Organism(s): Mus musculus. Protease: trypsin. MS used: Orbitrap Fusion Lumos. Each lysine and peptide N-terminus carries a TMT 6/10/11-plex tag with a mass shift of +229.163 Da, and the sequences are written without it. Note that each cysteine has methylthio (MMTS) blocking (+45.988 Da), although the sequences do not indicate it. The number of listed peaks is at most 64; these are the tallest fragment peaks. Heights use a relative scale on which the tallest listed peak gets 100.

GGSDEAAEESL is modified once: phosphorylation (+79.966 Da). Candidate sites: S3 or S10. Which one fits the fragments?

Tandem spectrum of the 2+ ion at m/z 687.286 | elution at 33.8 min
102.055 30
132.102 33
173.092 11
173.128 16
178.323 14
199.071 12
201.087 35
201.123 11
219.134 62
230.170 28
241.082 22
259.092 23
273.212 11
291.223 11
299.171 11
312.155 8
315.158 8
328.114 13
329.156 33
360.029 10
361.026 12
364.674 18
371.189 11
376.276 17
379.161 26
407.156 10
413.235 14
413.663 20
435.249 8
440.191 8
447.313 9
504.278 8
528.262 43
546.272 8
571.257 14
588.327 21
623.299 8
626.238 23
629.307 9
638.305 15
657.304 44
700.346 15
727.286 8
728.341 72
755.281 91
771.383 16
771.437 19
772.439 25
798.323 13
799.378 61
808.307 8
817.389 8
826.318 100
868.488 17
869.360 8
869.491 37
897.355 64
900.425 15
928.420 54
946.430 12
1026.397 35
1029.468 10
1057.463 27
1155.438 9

Evidence: b(5) at 755.281, b(6) at 826.318 and b(7) at 897.355. Fits S3. Does not fit S10. The modified residue is S3: GGS[+79.9663]DEAAEESL.

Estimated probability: 99%
What each peak is: Imm-E at 102.055; y(1) at 132.102; internal-EA-CO at 173.092; internal-EA at 201.087; y(2)-H2O at 201.123; y(2) at 219.134; whole tag at 230.170; internal-EE-H2O at 241.082; internal-EE at 259.092; b(3)-H3PO4 at 413.235; b(4)-H3PO4 at 528.262; b(4) at 626.238; precursor-H3PO4²⁺ at 638.305; b(5)-H3PO4 at 657.304; a(5) at 727.286; b(6)-H3PO4 at 728.341; b(5) at 755.281; a(6) at 798.323; b(7)-H3PO4 at 799.378; b(6)-H2O at 808.307; b(6) at 826.318; a(7) at 869.360; b(7) at 897.355; b(8)-H3PO4 at 928.420; b(8) at 1026.397; b(9)-H3PO4 at 1057.463; b(9) at 1155.438